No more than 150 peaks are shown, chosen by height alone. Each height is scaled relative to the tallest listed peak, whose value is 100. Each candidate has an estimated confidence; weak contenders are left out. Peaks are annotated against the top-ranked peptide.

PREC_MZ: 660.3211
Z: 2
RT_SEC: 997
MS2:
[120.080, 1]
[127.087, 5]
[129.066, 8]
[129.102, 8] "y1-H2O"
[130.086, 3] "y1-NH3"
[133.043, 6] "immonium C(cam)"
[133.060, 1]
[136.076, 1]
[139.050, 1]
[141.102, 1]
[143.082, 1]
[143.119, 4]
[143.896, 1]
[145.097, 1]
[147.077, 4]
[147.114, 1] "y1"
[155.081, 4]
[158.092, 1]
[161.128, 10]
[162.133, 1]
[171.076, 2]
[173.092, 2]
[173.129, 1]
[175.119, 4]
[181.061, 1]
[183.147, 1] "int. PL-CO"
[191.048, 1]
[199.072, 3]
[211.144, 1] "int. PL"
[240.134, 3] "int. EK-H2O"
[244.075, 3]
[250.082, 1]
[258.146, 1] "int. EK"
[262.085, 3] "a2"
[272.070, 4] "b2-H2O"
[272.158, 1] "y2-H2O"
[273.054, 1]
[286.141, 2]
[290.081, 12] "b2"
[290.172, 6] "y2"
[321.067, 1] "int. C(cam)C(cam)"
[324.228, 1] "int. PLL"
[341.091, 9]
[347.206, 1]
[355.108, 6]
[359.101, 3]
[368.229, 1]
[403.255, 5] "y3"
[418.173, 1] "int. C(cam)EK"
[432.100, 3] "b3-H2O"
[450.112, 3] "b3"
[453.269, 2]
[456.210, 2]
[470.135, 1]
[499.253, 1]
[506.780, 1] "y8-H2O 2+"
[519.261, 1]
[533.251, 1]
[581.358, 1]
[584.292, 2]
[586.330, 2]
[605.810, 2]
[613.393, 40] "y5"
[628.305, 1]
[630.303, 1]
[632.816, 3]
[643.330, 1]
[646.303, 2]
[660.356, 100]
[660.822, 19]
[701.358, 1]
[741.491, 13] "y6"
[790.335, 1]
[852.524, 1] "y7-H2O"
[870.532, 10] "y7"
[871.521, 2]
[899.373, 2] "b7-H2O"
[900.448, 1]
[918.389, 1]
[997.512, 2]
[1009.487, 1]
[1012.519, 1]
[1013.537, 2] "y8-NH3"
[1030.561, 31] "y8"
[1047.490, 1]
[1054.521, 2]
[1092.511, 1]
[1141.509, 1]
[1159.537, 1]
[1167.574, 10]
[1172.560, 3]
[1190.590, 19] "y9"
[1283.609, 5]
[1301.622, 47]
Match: EC(cam)C(cam)EKPLLE(me)K
Assignment confidence: 0.60
Alternative assignments: EC(cam)C(cam)EKPLLEK(me) (0.25)
The doubt is over which residue is modified.
Protein: Albumin (ALB, P02768); Residues: 301-310; Species: Homo sapiens

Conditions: Sampled organism(s): Homo sapiens. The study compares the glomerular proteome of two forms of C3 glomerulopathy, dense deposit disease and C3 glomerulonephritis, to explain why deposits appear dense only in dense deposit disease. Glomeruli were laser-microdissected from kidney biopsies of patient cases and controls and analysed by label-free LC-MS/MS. The sample: material: laser-microdissected glomeruli (FFPE kidney biopsy). The proteins underwent trypsin digestion.